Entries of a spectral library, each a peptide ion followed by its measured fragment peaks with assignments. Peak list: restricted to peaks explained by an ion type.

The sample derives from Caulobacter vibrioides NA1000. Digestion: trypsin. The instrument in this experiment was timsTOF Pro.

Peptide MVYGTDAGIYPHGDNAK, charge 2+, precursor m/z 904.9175
[
mz[1808.83]=999 precursor
mz[1578.75]=315 y15
mz[901.42]=272 y8
mz[738.37]=212 y7
mz[708.33]=186 y14^2+
mz[908.42]=81 b9
mz[1305.60]=75 b12
mz[437.17]=72 internal YGTD
mz[641.29]=72 y6
mz[1053.47]=70 b10-H2O
mz[738.31]=65 b7
mz[720.34]=64 y7-H2O
mz[649.27]=59 b6-H2O
mz[521.21]=42 internal PHGDN
mz[1142.57]=26 y11
]
ID confidence: 99%

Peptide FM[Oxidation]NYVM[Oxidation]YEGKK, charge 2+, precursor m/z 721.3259
[
mz[1441.65]=999 precursor
mz[1230.58]=252 y10-CH4SO
mz[624.33]=243 y5
mz[1083.56]=121 y9-CH4SO
mz[1147.54]=118 y9
mz[771.38]=118 y6
mz[870.45]=117 y7
mz[231.11]=85 b2-CH4SO
mz[647.80]=84 y10^2+
mz[295.11]=76 b2
mz[1295.55]=52 b10
mz[409.15]=50 b3
mz[572.22]=46 b4
mz[574.27]=44 y9^2+
mz[639.29]=43 y10-NH3^2+
mz[707.37]=40 y6-CH4SO
mz[544.22]=34 a4
]
ID confidence: 99%

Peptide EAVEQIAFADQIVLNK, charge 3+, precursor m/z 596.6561
[
mz[1047.58]=999 y9
mz[900.51]=748 y8
mz[557.26]=711 b5
mz[374.24]=618 y3
mz[473.31]=545 y4
mz[829.48]=535 y7
mz[539.25]=524 b5-H2O
mz[586.39]=460 y5
mz[741.38]=455 b7
mz[670.34]=421 b6
mz[261.16]=288 y2
mz[714.44]=282 y6
mz[428.22]=225 internal AVEQ
mz[411.19]=204 b4-H2O
mz[282.14]=186 b3-H2O
mz[652.33]=165 b6-H2O
mz[736.39]=155 y13-NH3^2+
mz[1118.63]=148 y10
mz[697.42]=127 y6-NH3
mz[888.44]=113 b8
mz[812.45]=100 y7-NH3
mz[442.23]=90 internal EQIA
mz[429.20]=84 b4
mz[724.36]=82 b7-NH3
mz[290.15]=81 internal AFA
mz[462.20]=74 internal FADQ
]
ID confidence: 99%